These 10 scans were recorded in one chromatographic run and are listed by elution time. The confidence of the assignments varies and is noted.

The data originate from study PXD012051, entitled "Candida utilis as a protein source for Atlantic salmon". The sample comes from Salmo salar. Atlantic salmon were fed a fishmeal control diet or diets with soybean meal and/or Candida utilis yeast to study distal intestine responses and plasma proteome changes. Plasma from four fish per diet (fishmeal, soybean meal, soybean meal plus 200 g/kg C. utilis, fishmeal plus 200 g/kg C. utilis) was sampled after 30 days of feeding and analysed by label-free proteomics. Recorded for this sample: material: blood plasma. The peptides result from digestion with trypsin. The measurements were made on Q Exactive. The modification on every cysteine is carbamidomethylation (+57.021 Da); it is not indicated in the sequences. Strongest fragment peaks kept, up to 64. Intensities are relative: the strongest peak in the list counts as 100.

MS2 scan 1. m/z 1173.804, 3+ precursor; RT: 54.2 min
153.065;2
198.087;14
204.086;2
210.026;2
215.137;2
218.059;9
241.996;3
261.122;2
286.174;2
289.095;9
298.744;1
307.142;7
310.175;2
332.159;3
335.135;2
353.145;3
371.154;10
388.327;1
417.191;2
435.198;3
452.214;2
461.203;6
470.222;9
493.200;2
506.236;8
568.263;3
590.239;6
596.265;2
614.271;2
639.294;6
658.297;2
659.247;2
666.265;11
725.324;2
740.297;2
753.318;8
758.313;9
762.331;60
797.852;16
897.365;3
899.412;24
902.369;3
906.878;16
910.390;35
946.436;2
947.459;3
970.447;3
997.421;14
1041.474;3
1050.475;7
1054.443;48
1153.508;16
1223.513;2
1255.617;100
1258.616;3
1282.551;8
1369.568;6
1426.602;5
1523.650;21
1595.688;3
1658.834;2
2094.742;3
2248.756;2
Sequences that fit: not identified

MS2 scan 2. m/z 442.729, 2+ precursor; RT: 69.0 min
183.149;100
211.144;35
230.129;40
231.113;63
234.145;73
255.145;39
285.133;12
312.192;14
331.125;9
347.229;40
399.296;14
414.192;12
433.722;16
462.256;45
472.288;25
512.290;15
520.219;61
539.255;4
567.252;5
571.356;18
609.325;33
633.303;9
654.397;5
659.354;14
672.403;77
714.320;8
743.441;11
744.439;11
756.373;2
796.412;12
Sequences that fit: {"QFFDLSK": "90%"}
Theoretical neutral mass: 883.4440 Da | Protein match: Uncharacterized protein (LOC106570873, A0ABM3CXL7) | Location: 1245-1251
Peaks accounted for: y2+ at 234.145 | y3+ at 347.229 | precursor-H2O++ at 433.722 | y4+ at 462.256 | b4-H2O+ at 520.219 | y5+ at 609.325 | b5-H2O+ at 633.303

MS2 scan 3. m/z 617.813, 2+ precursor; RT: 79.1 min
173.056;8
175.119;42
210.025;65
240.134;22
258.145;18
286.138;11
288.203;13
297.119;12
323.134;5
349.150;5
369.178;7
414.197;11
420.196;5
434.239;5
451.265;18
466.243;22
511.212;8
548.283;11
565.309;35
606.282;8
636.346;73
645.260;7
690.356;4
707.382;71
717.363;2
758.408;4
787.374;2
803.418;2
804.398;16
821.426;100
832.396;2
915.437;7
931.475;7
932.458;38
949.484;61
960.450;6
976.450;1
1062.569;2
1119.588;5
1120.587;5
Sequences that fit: unassigned

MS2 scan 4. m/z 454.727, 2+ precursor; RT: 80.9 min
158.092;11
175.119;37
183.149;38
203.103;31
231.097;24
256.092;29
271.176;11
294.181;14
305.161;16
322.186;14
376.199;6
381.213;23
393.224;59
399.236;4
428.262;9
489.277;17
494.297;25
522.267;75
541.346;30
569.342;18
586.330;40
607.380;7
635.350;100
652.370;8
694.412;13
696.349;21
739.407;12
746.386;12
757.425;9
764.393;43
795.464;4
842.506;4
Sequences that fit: unassigned

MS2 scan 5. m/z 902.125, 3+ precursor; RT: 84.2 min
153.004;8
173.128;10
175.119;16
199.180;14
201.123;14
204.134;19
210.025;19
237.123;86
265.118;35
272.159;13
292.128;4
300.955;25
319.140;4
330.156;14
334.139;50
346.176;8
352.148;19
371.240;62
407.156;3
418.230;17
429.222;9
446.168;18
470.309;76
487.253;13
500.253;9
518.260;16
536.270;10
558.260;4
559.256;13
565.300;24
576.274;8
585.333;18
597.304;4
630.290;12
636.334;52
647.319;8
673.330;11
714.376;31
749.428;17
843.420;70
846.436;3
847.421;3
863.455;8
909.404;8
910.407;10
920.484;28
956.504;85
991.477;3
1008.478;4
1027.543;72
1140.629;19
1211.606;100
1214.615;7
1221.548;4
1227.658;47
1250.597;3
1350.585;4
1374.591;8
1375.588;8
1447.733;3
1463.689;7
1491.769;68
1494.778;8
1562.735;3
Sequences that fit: unidentified

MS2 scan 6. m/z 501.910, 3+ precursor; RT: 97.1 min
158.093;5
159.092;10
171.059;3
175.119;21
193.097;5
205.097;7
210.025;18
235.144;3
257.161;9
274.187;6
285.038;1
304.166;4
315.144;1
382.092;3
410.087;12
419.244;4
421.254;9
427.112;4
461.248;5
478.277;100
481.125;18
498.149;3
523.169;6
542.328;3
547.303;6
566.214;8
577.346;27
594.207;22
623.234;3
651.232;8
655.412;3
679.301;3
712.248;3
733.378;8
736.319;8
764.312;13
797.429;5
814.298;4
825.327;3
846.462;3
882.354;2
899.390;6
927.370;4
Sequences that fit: unidentified

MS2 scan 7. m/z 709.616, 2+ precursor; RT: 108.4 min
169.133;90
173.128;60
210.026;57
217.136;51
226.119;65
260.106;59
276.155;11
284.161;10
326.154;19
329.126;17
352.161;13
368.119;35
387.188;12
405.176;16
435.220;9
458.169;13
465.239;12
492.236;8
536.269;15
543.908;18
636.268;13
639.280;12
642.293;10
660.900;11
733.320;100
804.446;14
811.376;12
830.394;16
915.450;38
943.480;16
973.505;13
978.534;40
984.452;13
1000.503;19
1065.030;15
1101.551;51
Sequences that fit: unassigned

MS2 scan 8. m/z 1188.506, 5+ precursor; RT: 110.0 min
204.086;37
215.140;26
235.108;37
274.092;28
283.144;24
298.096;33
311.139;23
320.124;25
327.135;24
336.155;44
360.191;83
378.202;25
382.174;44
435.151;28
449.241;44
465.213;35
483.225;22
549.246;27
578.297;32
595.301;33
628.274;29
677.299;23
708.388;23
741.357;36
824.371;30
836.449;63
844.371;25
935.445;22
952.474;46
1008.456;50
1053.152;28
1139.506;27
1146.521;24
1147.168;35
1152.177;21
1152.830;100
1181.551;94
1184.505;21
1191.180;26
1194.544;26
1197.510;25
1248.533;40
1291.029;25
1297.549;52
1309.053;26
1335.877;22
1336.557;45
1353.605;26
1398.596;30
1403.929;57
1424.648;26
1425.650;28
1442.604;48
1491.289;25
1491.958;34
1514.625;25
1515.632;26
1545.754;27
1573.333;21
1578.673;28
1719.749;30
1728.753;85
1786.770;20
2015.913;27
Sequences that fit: not identified

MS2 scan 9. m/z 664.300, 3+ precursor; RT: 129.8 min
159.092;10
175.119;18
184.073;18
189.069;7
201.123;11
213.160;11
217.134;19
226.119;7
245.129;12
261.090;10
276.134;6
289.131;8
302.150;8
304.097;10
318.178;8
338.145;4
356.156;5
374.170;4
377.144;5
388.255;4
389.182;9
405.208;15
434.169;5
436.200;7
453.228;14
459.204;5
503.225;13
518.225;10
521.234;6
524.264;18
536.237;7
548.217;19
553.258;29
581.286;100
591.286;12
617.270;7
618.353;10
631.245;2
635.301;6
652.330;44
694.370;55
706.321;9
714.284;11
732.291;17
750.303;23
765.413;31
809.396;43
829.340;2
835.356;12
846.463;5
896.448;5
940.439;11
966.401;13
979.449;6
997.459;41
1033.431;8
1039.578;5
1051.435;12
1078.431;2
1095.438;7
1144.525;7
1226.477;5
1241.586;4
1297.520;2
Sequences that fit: {"TGGTGFGGDPFGMDLGAFMR": "99%"}
Theoretical neutral mass: 1989.8713 Da | Protein match: Fibrinogen alpha chain isoform X1 (fga, A0A1S3SBW9) | Location: 442-461
Peaks accounted for: y1+ at 175.119 | internal-GM at 189.069 | internal-PF-CO at 217.134 | internal-PF at 245.129 | internal-GAF at 276.134 | y2-NH3+ at 289.131 | internal-PFG at 302.150 | internal-GMD at 304.097 | b5-H2O+ at 356.156 | b5+ at 374.170 | internal-FGGD at 377.144 | y7++ at 405.208 | y3-NH3+ at 436.200 | y3+ at 453.228 | b6-H2O+ at 503.225 | b6+ at 521.234 | y4+ at 524.264 | internal-PFGMD at 548.217 | y5+ at 581.286 | b8-H2O+ at 617.270 | y6+ at 694.370 | b9-H2O+ at 732.291 | b9+ at 750.303 | y7+ at 809.396 | b10-H2O+ at 829.340 | y8+ at 940.439 | y9-H2O+ at 979.449 | y9+ at 997.459 | b12-H2O+ at 1033.431 | b12+ at 1051.435 | y10+ at 1144.525 | y11+ at 1241.586 | b14+ at 1297.520

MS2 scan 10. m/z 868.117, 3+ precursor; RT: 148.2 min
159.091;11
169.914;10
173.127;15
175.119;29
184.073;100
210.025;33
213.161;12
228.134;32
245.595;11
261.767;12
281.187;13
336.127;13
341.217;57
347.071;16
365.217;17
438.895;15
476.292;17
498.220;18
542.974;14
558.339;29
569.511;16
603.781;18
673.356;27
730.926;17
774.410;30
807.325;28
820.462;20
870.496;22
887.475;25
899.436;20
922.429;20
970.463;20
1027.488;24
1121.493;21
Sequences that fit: unassigned